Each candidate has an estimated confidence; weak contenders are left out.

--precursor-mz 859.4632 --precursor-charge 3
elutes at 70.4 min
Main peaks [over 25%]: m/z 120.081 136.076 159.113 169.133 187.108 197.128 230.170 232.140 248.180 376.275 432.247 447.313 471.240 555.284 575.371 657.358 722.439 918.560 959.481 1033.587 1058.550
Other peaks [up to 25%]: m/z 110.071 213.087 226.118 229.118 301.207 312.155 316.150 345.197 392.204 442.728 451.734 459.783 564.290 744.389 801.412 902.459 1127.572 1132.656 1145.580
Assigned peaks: 376.28: y1+ | 447.31: y2+ | 575.37: y3+ | 722.44: y4+ | 918.56: y6+ | 459.78: y6++ | 1033.59: y7+ | 1132.66: y8+ | 301.21: b1+ | 432.25: b2+ | 657.36: b4+ | 744.39: b5+ | 801.41: b6+ | 902.46: b7+ | 959.48: b8+ | 1058.55: b9+ | 1145.58: b10+ | 1127.57: b10-H2O+ | 159.11: internal VS-CO | 169.13: internal PV-CO | 187.11: internal VS | 197.13: internal PV | 213.09: internal DP | 226.12: internal PQ | 229.12: internal VE | 312.16: internal VDP | 316.15: internal SVE | 120.08: Imm-F | 230.17: intact tag
Sequence: [+229.1629]-AMPQSGTGVSVEAVDPVFQAK[+229.1629] (99%)
Modified residues: a TMT 6/10/11-plex tag on the N-terminus and a TMT 6/10/11-plex tag on K21
Matched intensity: 79%
Backbone bonds with an ion: 16 of 20
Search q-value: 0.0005
From protein: 26S proteasome non-ATPase regulatory subunit 14 (PSMD14, I3J5Q4)
Residues: 74-94
Measured neutral mass: 2575.368 Da
Cleavage: one end was not made by the enzyme

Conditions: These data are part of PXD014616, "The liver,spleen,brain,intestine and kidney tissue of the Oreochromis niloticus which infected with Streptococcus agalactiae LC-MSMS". The sample was sourced from Oreochromis niloticus niloticus. Sample details: fraction: 10. Enzyme used for proteolysis: trypsin. Mass spectrometer Q Exactive, fragmentation HCD.